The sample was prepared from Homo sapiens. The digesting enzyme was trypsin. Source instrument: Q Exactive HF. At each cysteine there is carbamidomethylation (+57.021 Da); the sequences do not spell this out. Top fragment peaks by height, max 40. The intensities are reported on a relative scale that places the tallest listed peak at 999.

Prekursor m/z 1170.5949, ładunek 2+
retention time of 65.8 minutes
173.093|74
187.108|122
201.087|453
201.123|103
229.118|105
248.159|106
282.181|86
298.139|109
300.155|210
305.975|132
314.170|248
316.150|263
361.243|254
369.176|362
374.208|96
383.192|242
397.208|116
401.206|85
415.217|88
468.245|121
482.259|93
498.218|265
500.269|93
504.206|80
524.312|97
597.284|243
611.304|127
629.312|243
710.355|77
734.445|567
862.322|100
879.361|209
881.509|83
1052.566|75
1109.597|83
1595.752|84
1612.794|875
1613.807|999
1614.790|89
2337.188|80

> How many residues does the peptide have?
21 residues.

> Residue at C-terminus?
Lysine, K.

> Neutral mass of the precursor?
It is 2339.175 Da, since (m/z − 1.00728) × 2 gives that value.

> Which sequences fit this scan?
AELSVEVPENYGGNFPLYLTK (0.99)

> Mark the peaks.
[(1613.807, "y(14) isotope"), (1612.794, "y(14)"), (734.445, "y(6)"), (201.087, "b(2)"), (316.150, "int(SVE)"), (361.243, "y(3)"), (314.170, "b(3)"), (629.312, "b(6)"), (383.192, "b(4)-H2O"), (611.304, "b(6)-H2O"), (187.108, "int(SV)"), (298.139, "int(SVE-H2O)"), (248.159, "y(2)"), (229.118, "int(VE)"), (201.123, "int(LS)"), (374.208, "int(PLY)"), (482.259, "b(5)-H2O"), (500.269, "b(5)"), (415.217, "int(SVEV)"), (401.206, "b(4)"), (1109.597, "y(10)"), (881.509, "y(7)"), (504.206, "int(PENY)"), (1052.566, "y(9)"), (173.093, "a(2)")]

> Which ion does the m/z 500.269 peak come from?
mz=500.269; ion=b(5); description=the first 5 residues (AELSV), charge 1+

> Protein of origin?
Cadherin-16 (CDH16, O75309), residues 23 to 43.

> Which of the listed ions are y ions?
y2, y3, y6, y7, y9, y10 and y14.

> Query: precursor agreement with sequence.
Expected m/z 1170.5915; deviation +2.9 ppm.